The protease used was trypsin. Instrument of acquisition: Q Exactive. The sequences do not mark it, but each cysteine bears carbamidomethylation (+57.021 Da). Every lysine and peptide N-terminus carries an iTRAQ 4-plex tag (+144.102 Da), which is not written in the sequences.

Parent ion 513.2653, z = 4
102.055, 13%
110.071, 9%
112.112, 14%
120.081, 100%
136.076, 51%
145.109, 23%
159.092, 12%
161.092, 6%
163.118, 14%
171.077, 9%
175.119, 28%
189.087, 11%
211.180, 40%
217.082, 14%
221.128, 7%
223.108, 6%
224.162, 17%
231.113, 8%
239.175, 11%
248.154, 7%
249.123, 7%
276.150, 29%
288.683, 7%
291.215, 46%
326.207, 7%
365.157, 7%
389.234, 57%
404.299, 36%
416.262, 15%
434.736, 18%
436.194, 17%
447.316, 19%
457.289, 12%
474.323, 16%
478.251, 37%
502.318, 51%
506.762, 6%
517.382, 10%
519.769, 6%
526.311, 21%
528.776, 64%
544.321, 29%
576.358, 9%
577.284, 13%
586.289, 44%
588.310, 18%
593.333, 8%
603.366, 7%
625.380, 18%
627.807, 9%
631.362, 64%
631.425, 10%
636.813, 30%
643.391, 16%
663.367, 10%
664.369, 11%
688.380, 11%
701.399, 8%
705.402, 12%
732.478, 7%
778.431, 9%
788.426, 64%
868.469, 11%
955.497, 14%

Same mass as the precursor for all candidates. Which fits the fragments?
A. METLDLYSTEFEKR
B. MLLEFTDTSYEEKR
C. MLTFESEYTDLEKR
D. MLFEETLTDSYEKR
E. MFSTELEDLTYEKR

B.

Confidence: very high, 99%
Fragment annotation: 102.055 (imm. E), 120.081 (imm. F), 136.076 (imm. Y), 145.109 (whole tag), 161.092 (int. TS-CO), 171.077 (int. TS-H2O), 175.119 (y1), 189.087 (int. TS), 217.082 (int. TD), 221.128 (int. FT-CO), 224.162 (y2++), 231.113 (int. FT-H2O), 248.154 (a1), 249.123 (int. FT), 276.150 (b1), 288.683 (y3++), 389.234 (b2), 434.736 (y5++), 447.316 (y2), 474.323 (a3), 478.251 (y6++), 502.318 (b3), 519.769 (y7-H2O++), 528.776 (y7++), 576.358 (y3), 577.284 (y8-H2O++), 586.289 (y8++), 603.366 (a4), 627.807 (y9-H2O++), 631.362 (b4), 636.813 (y9++), 688.380 (y4-NH3), 705.402 (y4), 778.431 (b5), 868.469 (y5), 955.497 (y6)